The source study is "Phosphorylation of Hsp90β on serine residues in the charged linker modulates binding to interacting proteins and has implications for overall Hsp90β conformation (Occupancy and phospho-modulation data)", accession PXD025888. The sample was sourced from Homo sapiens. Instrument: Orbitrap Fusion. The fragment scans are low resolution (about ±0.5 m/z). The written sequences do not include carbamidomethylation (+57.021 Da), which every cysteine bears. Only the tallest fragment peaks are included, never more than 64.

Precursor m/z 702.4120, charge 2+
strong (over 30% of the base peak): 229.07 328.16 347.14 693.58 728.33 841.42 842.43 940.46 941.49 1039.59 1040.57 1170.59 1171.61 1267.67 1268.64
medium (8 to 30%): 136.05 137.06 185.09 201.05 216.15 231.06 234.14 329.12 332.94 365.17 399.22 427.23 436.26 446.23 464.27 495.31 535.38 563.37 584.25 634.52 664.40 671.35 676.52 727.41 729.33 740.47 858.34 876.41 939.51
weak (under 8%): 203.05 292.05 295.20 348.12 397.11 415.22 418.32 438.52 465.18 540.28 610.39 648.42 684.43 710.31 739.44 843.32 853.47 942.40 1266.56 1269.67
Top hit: K[Label:13C(6)15N(2)]PMVVLGSSALQR[Label:13C(6)15N(4)] (99%)
Elemental formula: C48[13C]12H108N12[15N]6O17S
Mass error: +0.7 ppm
Bond coverage: 9 of 12
Source protein: NADH-ubiquinone oxidoreductase 75 kDa subunit, mitochondrial (NDUFS1, P28331)
Order not shown by the fragments: S9-Q12
Assigned peaks: 185.09 -> y1, 216.15 -> b2-H2O, 234.14 -> b2, 295.20 -> y2-H2O, 347.14 -> b3-H2O, 365.17 -> b3, 436.26 -> a4, 446.23 -> b4-H2O, 464.27 -> b4, 465.18 -> b4 M+1, 535.38 -> a5, 563.37 -> b5, 584.25 -> y5, 610.39 -> b12^2, 634.52 -> y12^2, 648.42 -> a6, 671.35 -> y6, 676.52 -> b6, 693.58 -> precursor-H2O^2, 710.31 -> y7-H2O, 728.33 -> y7, 729.33 -> y7 M+1, 841.42 -> y8, 842.43 -> y8 M+1, 940.46 -> y9, 941.49 -> y9 M+1, 1039.59 -> y10, 1040.57 -> y10 M+1, 1170.59 -> y11, 1171.61 -> y11 M+1, 1267.67 -> y12, 1268.64 -> y12 M+1